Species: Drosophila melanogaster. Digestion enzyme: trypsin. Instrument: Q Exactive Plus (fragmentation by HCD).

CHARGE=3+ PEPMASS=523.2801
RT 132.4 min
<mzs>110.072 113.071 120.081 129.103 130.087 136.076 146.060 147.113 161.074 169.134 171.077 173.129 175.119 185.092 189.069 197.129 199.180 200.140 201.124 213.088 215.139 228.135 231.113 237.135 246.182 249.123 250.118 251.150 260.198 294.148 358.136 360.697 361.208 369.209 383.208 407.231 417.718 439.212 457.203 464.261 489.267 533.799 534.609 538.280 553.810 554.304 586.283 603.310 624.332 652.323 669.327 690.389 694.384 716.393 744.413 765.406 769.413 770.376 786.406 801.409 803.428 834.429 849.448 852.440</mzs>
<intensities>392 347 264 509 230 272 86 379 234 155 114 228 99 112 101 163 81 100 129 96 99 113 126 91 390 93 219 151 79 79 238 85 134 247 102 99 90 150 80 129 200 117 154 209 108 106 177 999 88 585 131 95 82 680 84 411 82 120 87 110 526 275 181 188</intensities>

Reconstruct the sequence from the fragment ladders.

The precursor, m/z 523.2801 with charge state 3+, has neutral mass 1566.818 Da.

For the y series, read from the C-terminus and start from water plus a proton (19.018):
y1 147.113: +128.095 = K
y2 246.182: +99.069 = V
y3 361.208: +115.026 = D
y4 489.267: +128.059 = Q
y5 603.310: +114.043 = N
y6 716.393: +113.083 = L/I
y7 803.428: +87.035 = S
From the final y ion to the whole peptide (MH+): 764.40 = a stretch that the mass alone does not identify

Reading the b ions from the N-terminus, with a proton (1.007) as the start:
b2 189.069: +188.062 = a gap that could be G + M, or S + T
b4 439.212: +250.143 = a gap that could be H + L/I
b5 538.280: +99.068 = V
b6 652.323: +114.043 = N
b7 765.406: +113.083 = L/I
b8 852.440: +87.034 = S

These singly charged ions give only part of the sequence: [gap 188.062][gap 250.143]VNLSLNQDVK. L is written for L/I.

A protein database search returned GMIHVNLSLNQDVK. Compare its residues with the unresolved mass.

188.062 Da is GM, whose residues add up to 188.062.
250.143 Da is IH, whose residues add up to 250.143.
Total: 1566.819 Da calculated, 1566.818 Da from the precursor.

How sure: firm, 99%
Marked peaks: 110.072 (Imm-H) | 129.103 (y1-H2O) | 130.087 (y1-NH3) | 147.113 (y1) | 161.074 (a2) | 173.129 (int. LS-CO) | 189.069 (b2) | 200.140 (int. NL-CO) | 201.124 (int. LS) | 228.135 (int. NL) | 237.135 (int. HV) | 246.182 (y2) | 251.150 (int. IH) | 358.136 (int. NQD) | 361.208 (y3) | 383.208 (b7++) | 417.718 (b8-H2O++) | 439.212 (b4) | 457.203 (int. NQDV) | 464.261 (int. IHVN) | 489.267 (y4) | 538.280 (b5) | 586.283 (y5-NH3) | 603.310 (y5) | 624.332 (a6) | 652.323 (b6) | 690.389 (y12++) | 716.393 (y6) | 765.406 (b7) | 786.406 (y7-NH3) | 803.428 (y7) | 834.429 (b8-H2O) | 852.440 (b8)